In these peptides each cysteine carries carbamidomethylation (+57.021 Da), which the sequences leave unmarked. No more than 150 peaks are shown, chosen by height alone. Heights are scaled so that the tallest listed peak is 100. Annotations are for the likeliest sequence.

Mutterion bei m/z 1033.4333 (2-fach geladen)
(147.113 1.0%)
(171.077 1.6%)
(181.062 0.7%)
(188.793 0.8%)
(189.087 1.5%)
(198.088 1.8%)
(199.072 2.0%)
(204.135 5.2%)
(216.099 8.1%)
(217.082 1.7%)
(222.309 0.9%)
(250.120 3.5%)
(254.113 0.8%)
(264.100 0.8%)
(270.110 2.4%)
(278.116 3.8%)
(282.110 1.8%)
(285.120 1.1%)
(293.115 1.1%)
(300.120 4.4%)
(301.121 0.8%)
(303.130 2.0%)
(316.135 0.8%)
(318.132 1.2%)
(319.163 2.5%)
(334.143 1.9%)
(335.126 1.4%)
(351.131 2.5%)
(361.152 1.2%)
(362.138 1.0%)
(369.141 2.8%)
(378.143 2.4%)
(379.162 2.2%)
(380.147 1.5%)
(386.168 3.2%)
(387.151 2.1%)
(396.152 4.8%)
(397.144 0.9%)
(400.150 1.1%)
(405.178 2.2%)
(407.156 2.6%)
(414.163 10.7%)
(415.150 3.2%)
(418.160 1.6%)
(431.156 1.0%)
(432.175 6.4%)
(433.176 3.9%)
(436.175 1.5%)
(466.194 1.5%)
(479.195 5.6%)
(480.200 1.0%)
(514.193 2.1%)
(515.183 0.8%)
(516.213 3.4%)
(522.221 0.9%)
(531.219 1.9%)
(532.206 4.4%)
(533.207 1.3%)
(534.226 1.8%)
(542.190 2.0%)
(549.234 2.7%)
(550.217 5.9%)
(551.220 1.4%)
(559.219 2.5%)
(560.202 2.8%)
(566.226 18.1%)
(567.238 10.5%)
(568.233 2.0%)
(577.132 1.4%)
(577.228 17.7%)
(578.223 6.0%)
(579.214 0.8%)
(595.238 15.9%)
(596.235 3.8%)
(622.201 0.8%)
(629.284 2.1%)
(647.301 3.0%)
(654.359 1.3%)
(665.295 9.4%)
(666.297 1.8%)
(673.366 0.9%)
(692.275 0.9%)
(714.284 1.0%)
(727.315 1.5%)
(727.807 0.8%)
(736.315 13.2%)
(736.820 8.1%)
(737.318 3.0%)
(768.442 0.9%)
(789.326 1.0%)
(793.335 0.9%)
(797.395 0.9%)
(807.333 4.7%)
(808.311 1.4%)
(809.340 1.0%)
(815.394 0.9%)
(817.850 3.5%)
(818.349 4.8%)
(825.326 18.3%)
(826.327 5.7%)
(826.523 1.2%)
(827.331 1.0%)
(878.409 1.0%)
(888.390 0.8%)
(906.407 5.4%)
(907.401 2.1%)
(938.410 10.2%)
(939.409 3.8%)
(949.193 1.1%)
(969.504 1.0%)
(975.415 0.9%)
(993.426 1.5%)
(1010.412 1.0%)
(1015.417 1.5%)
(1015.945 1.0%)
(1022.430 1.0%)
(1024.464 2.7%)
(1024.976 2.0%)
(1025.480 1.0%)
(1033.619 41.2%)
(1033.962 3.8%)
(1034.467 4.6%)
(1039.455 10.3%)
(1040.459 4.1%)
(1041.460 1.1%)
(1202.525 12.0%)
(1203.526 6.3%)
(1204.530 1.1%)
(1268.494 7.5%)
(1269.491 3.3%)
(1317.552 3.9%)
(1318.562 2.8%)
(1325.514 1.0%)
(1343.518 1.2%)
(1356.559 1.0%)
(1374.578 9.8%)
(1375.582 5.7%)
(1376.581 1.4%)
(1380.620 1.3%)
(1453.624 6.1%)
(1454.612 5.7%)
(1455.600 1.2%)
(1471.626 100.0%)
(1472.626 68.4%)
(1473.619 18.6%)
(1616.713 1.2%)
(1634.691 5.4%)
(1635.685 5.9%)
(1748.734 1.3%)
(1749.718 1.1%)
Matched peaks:
mz,ion
147.11,y1
204.14,y2
319.16,y3
479.20,y4
566.23,y5
665.30,y6
825.33,y7
938.41,y8
1039.46,y9
1202.53,y10
1317.55,y11
1374.58,y12
1471.63,y13
736.32,y13^2
1634.69,y14
817.85,y14^2
1748.73,y15
217.08,b2
318.13,b3
432.18,b4
595.24,b5
1022.43,y9-NH3
1356.56,y12-H2O
1453.62,y13-H2O
727.32,y13-H2O^2
727.81,y13-NH3^2
809.34,y14-NH3^2
199.07,b2-H2O
300.12,b3-H2O
414.16,b4-H2O
415.15,b4-NH3
577.23,b5-H2O
189.09,a2
198.09,TN-H2O internal
216.10,TN internal
250.12,NY-CO internal
270.11,PGD internal
278.12,NY internal
285.12,STN-H2O internal
303.13,STN internal
361.15,TNY-H2O internal
362.14,DYT-H2O internal
379.16,TNY internal
380.15,DYT internal
433.18,YPGD internal
466.19,STNY internal
301.12,b3-H2O M+1
480.20,y4 M+1
666.30,y6 M+1
736.82,y13^2 M+1
737.32,y13^2 M+2
818.35,y14^2 M+1
826.33,y7 M+1
827.33,y7 M+2
939.41,y8 M+1
1040.46,y9 M+1
1041.46,y9 M+2
1203.53,y10 M+1
1204.53,y10 M+2
1318.56,y11 M+1
1375.58,y12 M+1
1376.58,y12 M+2
1472.63,y13 M+1
1473.62,y13 M+2
1635.69,y14 M+1
Best hit: ESTNYPGDYTLCVSCDGK
Confidence in the match: very strong, 99%
Also possible: none found
Mods: only the fixed ones
Calculated monoisotopic mass: 2064.8405 Da
Explained intensity: 69%
Measured neutral mass: 2064.852 Da
Residues the ladder does not order: E1-S2

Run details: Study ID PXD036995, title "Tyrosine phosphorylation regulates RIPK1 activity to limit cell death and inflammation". The sample under study is from Homo sapiens. Protease: trypsin. Acquisition: HCD on Orbitrap Fusion.